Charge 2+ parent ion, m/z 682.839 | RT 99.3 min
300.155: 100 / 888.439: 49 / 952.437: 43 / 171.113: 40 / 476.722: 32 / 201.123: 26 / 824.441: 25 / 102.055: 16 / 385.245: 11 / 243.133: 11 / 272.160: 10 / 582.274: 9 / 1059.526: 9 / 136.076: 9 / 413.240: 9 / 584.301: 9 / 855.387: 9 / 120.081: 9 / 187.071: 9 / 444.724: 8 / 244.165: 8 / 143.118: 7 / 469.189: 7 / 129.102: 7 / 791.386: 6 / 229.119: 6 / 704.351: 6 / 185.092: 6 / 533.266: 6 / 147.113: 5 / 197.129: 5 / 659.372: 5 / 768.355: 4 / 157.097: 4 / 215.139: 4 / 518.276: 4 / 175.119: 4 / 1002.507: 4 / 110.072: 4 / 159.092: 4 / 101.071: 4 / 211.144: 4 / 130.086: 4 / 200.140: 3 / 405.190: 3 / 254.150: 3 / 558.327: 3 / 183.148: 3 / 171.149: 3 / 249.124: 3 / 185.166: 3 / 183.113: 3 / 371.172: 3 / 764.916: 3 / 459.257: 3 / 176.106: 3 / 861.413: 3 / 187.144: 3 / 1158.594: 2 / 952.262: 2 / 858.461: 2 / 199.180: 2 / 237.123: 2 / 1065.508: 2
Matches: {"LGELPSWIM[Oxidation]M[Oxidation]R": "99%"}
Mods: oxidation on M9 and oxidation on M10 | Formula: C60H97N15O17S2 | Matched intensity: 70% | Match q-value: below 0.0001 | Source protein: ATP synthase F(0) complex subunit f, mitochondrial (Atp5mf, P56135) | Species: Mus musculus | Residues the ladder does not order: L1-G2
Marked peaks:
- 102.055: immonium E
- 143.118: a2
- 157.097: int(PS-CO)
- 159.092: immonium W
- 171.113: b2
- 175.119: y1
- 183.148: int(LP-CO)
- 185.092: int(PS)
- 187.071: int(GE)
- 211.144: int(LP)
- 215.139: int(EL-CO)
- 243.133: int(EL)
- 272.160: a3
- 300.155: b3
- 371.172: int(PSW)
- 385.245: a4
- 405.190: y3-CH4SO
- 413.240: b4
- 444.724: y7-CH4SO++
- 469.189: y3
- 476.722: y7++
- 518.276: y4-CH4SO
- 533.266: y8++
- 582.274: y4
- 704.351: y5-CH4SO
- 768.355: y5
- 791.386: y6-CH4SO
- 855.387: y6
- 888.439: y7-CH4SO
- 952.437: y7

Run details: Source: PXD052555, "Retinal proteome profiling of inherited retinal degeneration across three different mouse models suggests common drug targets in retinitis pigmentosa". Species: Mus musculus. Recorded for this sample: material: retina; genotype: wild type; health: healthy; time: postnatal day 38; setting: dark rearing to postnatal day 28, then cyclic light rearing for 9 days; sex: female. Digested with trypsin. Which instrument and fragmentation? Q Exactive and HCD.